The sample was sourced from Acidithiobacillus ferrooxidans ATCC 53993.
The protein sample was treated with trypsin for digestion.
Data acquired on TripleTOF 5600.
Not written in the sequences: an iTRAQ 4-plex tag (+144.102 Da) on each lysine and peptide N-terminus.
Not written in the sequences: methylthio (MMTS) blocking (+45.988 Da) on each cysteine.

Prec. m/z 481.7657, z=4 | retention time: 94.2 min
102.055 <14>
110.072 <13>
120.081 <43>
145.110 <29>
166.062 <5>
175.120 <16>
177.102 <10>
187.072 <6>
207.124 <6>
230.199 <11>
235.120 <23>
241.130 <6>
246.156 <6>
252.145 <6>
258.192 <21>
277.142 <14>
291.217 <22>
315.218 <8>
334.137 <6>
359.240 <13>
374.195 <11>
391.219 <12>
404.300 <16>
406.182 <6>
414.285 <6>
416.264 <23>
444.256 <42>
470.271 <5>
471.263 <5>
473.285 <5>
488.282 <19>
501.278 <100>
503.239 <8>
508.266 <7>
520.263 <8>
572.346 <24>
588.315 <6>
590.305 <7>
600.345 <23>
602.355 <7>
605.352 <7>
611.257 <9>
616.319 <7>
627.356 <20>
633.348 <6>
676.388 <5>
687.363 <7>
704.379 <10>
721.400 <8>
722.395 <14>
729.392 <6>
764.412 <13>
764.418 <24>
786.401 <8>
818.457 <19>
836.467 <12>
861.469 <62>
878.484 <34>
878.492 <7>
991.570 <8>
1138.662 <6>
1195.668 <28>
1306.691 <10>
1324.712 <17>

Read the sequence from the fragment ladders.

Charge 4+ and m/z 481.7657 put the neutral mass of the precursor at 1923.034 Da.

The y-ion series, read from the C-terminus, with a start of 19.018 (water plus a proton):
y1 175.120: +156.102 = R
y2 246.156: +71.036 = A
y3 359.240: +113.084 = L/I
y4 488.282: +129.042 = E
y? 878.492: +390.210 = a stretch of undetermined residues
y? 991.570: +113.078 = L/I
y? 1195.668: +204.098 = maybe F + G; order not shown
y? 1324.712: +129.044 = E
Delta (MH+ - last y): 599.33 = a stretch of undetermined residues

Start at 1.007 (a proton) and follow the b series from the N-terminus:
b1 258.192: +257.185 = L/I with the terminal +144.10
b2 315.218: +57.026 = G
b3 444.256: +129.038 = E
b4 501.278: +57.022 = G
b5 600.345: +99.067 = V
b6 729.392: +129.047 = E
b7 786.401: +57.009 = G

From b 786.401, y 991.570 and the neutral mass: 147.08 = F

Reading, N- to C-terminus: LGEGVEGFL[390.210]ELAR (unresolved stretches are given as masses). L = Leu or Ile.

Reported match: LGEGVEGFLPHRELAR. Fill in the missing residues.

390.210 = PHR (calculated 390.213)
Whole peptide: calculated 1923.045 Da, measured 1923.034.

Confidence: high, 99%
Assignments:
mz,ion
175.120,y1
246.156,y2
359.240,y3
488.282,y4
391.219,y6^2+
878.492,y7
991.570,y8
1138.662,y9
1195.668,y10
1324.712,y11
258.192,b1
315.218,b2
444.256,b3
501.278,b4
600.345,b5
729.392,b6
786.401,b7
470.271,y4-H2O
471.263,y4-NH3
627.356,y5-NH3
764.418,y6-NH3
861.469,y7-NH3
1306.691,y11-H2O
230.199,a1
416.264,a3
473.285,a4
187.072,internal-GE
207.124,internal-PH-CO
235.120,internal-PH
334.137,internal-EGF
520.263,internal-PHRE
633.348,internal-PHREL
704.379,internal-PHRELA
102.055,imm(E)
110.072,imm(H)
120.081,imm(F)
145.110,intact tag